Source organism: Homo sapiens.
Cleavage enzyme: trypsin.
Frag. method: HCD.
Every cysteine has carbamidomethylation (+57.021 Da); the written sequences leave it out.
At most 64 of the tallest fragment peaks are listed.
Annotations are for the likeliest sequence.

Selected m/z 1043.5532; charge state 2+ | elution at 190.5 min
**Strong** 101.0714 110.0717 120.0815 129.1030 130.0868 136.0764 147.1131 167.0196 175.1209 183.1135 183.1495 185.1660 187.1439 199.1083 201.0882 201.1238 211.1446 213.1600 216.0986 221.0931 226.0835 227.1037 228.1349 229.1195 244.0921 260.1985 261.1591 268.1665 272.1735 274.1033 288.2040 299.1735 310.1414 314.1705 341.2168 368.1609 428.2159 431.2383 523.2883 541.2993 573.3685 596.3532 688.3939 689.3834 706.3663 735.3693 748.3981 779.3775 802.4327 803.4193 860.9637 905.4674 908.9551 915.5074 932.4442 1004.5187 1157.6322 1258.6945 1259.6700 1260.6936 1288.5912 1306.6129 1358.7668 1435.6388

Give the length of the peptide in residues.
Peptide length = 19 residues.

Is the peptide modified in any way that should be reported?
Yes, record deamidation on N14.

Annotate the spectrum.
y1 147.1131 | y2 260.1985 | y5 573.3685 | y6 688.3939 | y7 802.4327 | y8 915.5074 | y10 1157.6322 | y11 1258.6945 | b2 213.1600 | y1-H2O 129.1030 | y1-NH3 130.0868 | a2 185.1660 | internal SDA 274.1033 | internal AEL 314.1705 | internal ILN 341.2168

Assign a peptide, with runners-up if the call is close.
IVENSDAVTEILNN(deam)AELLK, secure, 98%

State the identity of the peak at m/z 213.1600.
At m/z 213.1600 the ion is b2, which denotes the first 2 residues (IV), charge 1+.

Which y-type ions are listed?
y1, y2, y5, y6, y7, y8, y10 and y11.